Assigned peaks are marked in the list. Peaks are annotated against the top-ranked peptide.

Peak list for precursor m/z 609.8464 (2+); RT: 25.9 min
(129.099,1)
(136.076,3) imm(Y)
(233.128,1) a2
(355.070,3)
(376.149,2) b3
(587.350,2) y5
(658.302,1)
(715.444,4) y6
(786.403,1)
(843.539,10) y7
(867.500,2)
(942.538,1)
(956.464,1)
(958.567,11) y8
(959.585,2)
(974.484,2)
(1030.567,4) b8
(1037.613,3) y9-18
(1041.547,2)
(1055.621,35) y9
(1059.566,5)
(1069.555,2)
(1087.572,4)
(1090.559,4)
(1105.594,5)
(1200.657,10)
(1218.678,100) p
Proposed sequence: YPDKKRLEGL
Conf.: secure, 99%
Mods: none
Formula: C55H91N15O16
Matched intensity: 79%
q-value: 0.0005
Source protein: Ceramide synthase 5 (CERS5, Q8N5B7)
Protein positions: 102-111
Protein's organism: Homo sapiens

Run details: The biological material was derived from Homo sapiens. Conditions of this sample: strain: C1R.B*07:02; material: B-lymphoblastoid cells; genotype: transfected with HLA-B*07:02; treatment: uninfected; extract: HLA class I peptides immunopurified with W6/32 antibody; fraction: pool 3. Protease treatment was omitted before the peptides were measured. Data were collected on Q Exactive.